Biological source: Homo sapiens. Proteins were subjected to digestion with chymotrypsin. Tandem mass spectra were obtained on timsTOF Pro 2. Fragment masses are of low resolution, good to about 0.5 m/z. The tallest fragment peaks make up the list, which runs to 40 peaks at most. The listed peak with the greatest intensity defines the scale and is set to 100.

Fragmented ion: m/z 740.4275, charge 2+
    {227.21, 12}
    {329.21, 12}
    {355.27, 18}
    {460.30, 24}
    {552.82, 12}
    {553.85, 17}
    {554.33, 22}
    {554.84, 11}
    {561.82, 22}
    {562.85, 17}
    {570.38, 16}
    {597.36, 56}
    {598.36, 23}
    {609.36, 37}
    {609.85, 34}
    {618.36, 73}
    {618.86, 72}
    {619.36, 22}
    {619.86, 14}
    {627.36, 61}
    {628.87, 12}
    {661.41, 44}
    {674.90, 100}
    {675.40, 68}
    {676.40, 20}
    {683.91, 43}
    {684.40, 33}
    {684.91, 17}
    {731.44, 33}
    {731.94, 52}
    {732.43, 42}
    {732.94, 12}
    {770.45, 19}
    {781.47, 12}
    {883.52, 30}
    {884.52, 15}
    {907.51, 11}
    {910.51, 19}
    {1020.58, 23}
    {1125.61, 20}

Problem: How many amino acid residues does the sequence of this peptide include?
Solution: 13 residues long.

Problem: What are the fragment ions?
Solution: 227.21 b2; 355.27 b3; 460.30 y4; 554.33 b10^2+ or y10-H2O^2+; 570.38 b5; 597.36 y5; 598.36 y5 iso1; 618.36 b11^2+ or y11-H2O^2+; 627.36 y11^2+; 674.90 b12^2+ or y12-H2O^2+; 683.91 y12^2+; 731.44 parent-H2O^2+; 770.45 b7; 781.47 y7; 883.52 b8; 884.52 b8 iso1; 910.51 y8; 1020.58 b9; 1125.61 y10

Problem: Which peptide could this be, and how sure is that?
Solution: ILQSKEAIHSQLL (very high)

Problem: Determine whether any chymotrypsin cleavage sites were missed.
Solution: 2, namely after L2 and L12.